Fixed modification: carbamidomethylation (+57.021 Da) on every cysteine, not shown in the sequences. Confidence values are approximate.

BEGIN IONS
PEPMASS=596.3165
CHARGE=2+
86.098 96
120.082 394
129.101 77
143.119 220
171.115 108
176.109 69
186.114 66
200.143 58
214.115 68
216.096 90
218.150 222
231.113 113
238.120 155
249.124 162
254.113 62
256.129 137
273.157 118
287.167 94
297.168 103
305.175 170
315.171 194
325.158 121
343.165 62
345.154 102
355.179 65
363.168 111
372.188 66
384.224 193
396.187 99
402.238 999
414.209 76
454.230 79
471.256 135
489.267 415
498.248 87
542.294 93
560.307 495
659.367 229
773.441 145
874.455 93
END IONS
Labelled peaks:
mz,ion
218.150,y2+
305.175,y3+
402.238,y4+
489.267,y5+
560.307,y6+
659.367,y7+
773.441,y8+
874.455,y9+
171.115,b2+
129.101,y1-H2O+
200.143,y2-H2O+
287.167,y3-H2O+
384.224,y4-H2O+
471.256,y5-H2O+
542.294,y6-H2O+
143.119,a2+
214.115,internal-NV
216.096,internal-TN
231.113,internal-FT-H2O
238.120,internal-ASP-H2O
249.124,internal-FT
256.129,internal-ASP
315.171,internal-TNV
343.165,internal-ASPS
345.154,internal-FTN-H2O
363.168,internal-FTN
372.188,internal-NVAS
86.098,immonium L/I
120.082,immonium F
Top hit: GIFTNVASPSAK
Match confidence: secure
Next best: none in contention
Mods: none
Error: -9.3 ppm
Share of listed intensity explained: 85%
Bonds covered: 9 of 11
Protein: Sedoheptulose-1,7-bisphosphatase, chloroplastic (VNO77_43744, A0AAN9JVD5)
Precursor neutral mass: 1190.618 Da
Residues whose order the peaks leave open: G1-I2, A11-K12

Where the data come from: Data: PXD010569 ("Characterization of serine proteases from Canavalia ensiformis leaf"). The sample originates from Canavalia ensiformis. Serine protease activity in a water extract of Canavalia ensiformis leaves was enriched by benzamidine-sepharose affinity chromatography. The enriched fraction was separated by SDS-PAGE, and gel bands were excised and analysed by LC-MS/MS to identify the proteases. Recorded for this sample: run type: fraction series; material: leaf; extract: water extract, benzamidine-sepharose affinity eluate (serine protease enriched); fraction: gel band 8. Protein cleavage by trypsin. Instrument | Q-Tof micro.